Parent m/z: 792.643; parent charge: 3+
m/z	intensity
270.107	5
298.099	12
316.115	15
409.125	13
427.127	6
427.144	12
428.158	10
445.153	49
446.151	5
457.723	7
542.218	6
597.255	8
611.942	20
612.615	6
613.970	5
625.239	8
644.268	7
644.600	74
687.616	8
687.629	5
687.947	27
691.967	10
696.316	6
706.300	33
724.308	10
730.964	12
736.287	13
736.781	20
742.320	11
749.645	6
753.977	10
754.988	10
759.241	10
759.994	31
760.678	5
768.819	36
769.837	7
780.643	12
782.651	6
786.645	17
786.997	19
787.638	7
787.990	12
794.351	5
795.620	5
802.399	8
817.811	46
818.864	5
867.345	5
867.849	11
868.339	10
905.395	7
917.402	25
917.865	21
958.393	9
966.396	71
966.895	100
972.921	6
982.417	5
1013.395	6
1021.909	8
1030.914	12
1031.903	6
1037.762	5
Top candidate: EGEEPTVYS[Phospho]DEEEPKDESAR - 75%; else EGEEPTVYSDEEEPKDES[Phospho]AR - 10%
Annotation under the best match: 966.895 y16++ iso1, 966.396 y16++, 445.153 b4, 817.811 y13++, 768.819 y13-H3PO4++, 759.994 precursor-H3PO4+++, 917.402 y16-H3PO4++, 917.865 y15++, 786.645 precursor-H2O+++, 316.115 b3, 736.287 y12++, 1030.914 y17++, 298.099 b3-H2O, 427.144 b4-H2O, 742.320 b7, 724.308 b7-H2O, 625.239 b6-H2O, 687.616 y17+++, 1021.909 y17-H2O++, 802.399 y7, 644.268 y11-NH3++, 905.395 b8, 457.723 y8-NH3++, 1013.395 b17-H2O++, 542.218 b5, 867.345 y14++

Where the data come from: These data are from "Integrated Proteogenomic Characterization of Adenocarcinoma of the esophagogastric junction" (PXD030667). This one is from Homo sapiens. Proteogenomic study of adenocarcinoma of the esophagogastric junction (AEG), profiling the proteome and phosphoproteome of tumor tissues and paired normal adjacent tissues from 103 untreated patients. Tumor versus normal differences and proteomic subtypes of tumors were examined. The protein sample was treated with trypsin for digestion. MS/MS acquired on autoflex.